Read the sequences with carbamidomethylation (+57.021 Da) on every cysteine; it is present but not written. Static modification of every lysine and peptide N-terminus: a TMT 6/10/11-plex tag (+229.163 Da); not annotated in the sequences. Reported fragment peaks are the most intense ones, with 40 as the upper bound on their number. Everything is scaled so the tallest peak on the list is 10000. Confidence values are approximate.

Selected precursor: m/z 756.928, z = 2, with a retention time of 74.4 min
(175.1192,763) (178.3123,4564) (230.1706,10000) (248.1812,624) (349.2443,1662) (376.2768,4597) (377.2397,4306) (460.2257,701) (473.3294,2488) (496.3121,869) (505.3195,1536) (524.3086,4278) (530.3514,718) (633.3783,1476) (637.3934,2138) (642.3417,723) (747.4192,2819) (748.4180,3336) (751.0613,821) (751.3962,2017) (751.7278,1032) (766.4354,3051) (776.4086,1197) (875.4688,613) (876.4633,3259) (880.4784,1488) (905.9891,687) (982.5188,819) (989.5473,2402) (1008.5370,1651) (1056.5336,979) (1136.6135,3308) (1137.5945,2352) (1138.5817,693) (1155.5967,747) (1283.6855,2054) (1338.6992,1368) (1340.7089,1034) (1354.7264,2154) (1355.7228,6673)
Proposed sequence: FFLENQEK (prob. 0.99)
Molecular formula: C65[13C]8H111N13[15N]2O19
Monoisotopic mass: 1511.8390 Da
Intensity explained: 59%
Interpreted peaks: {"230.17": "whole tag", "349.24": "a1", "376.28": "y1", "377.24": "b1", "496.31": "a2", "505.32": "y2", "524.31": "b2", "633.38": "y3", "637.39": "b3", "747.42": "y4", "748.42": "prec-17^2+", "766.44": "b4", "876.46": "y5", "880.48": "b5", "989.55": "y6", "1008.54": "b6", "1136.61": "y7"}

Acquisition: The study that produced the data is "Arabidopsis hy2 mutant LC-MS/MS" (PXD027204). The sample originates from Arabidopsis thaliana. Sample details: strain: Col-4; material: seedlings; genotype: wild type; medium: half-strength Murashige and Skoog, 1% sucrose, agar; fraction: 5. enzyme=trypsin. Fragment spectra were generated by HCD and measured on Orbitrap Fusion Lumos.